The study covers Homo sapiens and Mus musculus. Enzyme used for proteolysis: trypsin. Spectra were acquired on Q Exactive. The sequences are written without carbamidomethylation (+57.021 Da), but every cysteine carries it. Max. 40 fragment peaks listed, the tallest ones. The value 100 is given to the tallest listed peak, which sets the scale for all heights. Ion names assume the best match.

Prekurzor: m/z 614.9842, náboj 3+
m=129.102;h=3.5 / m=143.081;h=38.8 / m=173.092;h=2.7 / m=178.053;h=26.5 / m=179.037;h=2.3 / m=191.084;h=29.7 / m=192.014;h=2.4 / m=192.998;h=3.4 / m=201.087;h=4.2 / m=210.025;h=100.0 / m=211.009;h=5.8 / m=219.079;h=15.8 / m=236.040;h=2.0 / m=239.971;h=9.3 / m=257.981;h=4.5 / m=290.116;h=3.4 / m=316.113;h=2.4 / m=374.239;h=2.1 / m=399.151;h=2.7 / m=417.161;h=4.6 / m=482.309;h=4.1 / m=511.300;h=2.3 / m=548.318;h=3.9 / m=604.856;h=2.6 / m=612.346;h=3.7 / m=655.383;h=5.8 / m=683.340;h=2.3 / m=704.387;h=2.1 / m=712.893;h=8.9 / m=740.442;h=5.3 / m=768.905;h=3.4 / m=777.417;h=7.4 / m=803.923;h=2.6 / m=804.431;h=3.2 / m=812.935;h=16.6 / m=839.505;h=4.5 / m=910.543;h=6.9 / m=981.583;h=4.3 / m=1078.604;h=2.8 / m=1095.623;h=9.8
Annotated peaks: 129.102 is y1-H2O; 191.084 is a2; 219.079 is b2; 290.116 is b3; 316.113 is AED internal; 374.239 is y3; 417.161 is AEDT internal; 511.300 is y4; 548.318 is y10 2+; 604.856 is y11 2+; 612.346 is y5; 655.383 is y12 2+; 704.387 is y13-NH3 2+; 712.893 is y13 2+; 740.442 is y6; 768.905 is y14-NH3 2+; 777.417 is y14 2+; 803.923 is y15-H2O 2+; 804.431 is y15-NH3 2+; 812.935 is y15 2+; 839.505 is y7; 910.543 is y8; 981.583 is y9; 1078.604 is y10-NH3; 1095.623 is y10
Candidate sequences:
* SMAEDTINAAVKTHNLK, 0.99
PTMs: none
Formula: C77H131N23O27S
Error: +0.1 ppm
Explained intensity: 43%
Protein match: Glycerol-3-phosphate dehydrogenase, mitochondrial (GPD2, P43304)
Residues: 442-458